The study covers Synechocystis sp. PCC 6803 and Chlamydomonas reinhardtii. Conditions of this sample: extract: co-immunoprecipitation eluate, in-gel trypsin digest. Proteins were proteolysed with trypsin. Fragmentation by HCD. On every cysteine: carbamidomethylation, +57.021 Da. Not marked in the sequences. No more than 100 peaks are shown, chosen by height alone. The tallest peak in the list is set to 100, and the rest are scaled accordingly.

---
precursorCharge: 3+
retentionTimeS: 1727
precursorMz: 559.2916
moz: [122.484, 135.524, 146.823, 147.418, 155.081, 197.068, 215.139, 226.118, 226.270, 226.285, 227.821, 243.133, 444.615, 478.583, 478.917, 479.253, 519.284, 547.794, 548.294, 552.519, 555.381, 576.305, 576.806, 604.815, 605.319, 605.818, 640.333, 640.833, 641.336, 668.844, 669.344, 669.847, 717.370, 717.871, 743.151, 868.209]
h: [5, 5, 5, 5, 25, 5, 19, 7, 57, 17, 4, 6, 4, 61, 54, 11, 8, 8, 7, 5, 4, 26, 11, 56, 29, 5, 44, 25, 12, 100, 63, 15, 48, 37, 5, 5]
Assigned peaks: y12^2 at 519.28 | y13^2 +G at 547.79 | y14^2 +G at 576.31 | y15^2 +G at 604.82 | y16^2 +A at 640.33 | y17^2 +G at 668.84 | y18^2 +P at 717.37 | y18^3 at 478.58 | b2 +LE at 243.13 | a2 at 215.14 | internal PG at 155.08 | internal PGA at 226.12 | y18^3+i at 478.92 | y18^3+2i at 479.25 | y13^2+i at 548.29 | y14^2+i at 576.81 | y15^2+i at 605.32 | y15^2+2i at 605.82 | y16^2+i at 640.83 | y16^2+2i at 641.34 | y17^2+i at 669.34 | y17^2+2i at 669.85 | y18^2+i at 717.87
Suggested sequence: LEPGAGGGGGGGGPRPVGAR (high)
Mods: none
Molecular formula: C69H114N26O23
Theoretical neutral mass: 1674.8550 Da
Share of listed intensity explained: 84%
Backbone bonds with an ion: 7 of 19
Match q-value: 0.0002
From protein: Uncharacterized protein (CHLRE_09g406550v5, A0A2K3DFA9)
Residues: 236-255
Organism: Chlamydomonas reinhardtii
Neutral mass: 1674.853 Da
Residues whose order the peaks leave open: L1-E2, G9-R20